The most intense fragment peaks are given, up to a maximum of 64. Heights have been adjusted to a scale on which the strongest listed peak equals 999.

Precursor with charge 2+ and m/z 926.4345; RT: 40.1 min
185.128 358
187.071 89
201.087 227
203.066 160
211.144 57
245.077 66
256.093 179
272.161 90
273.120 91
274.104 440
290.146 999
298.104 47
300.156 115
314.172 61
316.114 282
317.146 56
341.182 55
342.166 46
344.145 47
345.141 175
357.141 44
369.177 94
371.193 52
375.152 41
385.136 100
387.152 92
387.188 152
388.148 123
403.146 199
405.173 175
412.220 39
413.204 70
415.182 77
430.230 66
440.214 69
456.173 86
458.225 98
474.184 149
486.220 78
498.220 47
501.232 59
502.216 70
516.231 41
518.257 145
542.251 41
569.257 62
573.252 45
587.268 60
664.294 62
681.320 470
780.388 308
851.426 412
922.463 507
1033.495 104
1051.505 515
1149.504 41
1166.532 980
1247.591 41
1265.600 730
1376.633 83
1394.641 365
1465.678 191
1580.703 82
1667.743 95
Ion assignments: y2 290.146; y3 405.173; y4 518.257; y5 681.320; y6 780.388; y7 851.426; y8 922.463; y9 1051.505; y10 1166.532; y11 1265.600; y12 1394.641; y13 1465.678; y14 1580.703; y15 1667.743; b2 185.128; b3 272.161; b4 387.188; b5 458.225; b6 587.268; y2-NH3 273.120; y3-NH3 388.148; y4-NH3 501.232; y5-NH3 664.294; y9-H2O 1033.495; y10-NH3 1149.504; y11-H2O 1247.591; y12-H2O 1376.633; b4-H2O 369.177; b5-H2O 440.214; b6-H2O 569.257; a5 430.230; int. DA 187.071; int. AE 201.087; int. SD 203.066; int. DE 245.077; int. ASD-H2O 256.093; int. ASD 274.104; int. DAE-H2O 298.104; int. AEV 300.156; int. DAE 316.114; int. EVD 344.145; int. ASDA 345.141; int. EAAV 371.193; int. DEAA 387.152; int. SDAE 403.146; int. DAEV 415.182
Best candidate: LASDAEVDEAAVYLDDR (prob. 0.99)
Monoisotopic mass: 1850.8534 Da | Precursor error: +0.6 ppm | Share of listed intensity explained: 90% | Bond coverage: 14 of 16 | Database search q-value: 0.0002 | Protein's organism: Chlorobaculum tepidum | Measured neutral mass: 1850.854 Da | Order not fixed by the main ion series: L1-A2, D16-R17

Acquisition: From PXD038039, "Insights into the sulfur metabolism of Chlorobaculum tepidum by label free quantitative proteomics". Material from Chlorobaculum tepidum TLS was analysed. Sample details: material: extracellular sulfur globules; time: 40 hours post incubation. Digestion protease: trypsin. MS/MS fragmentation: HCD.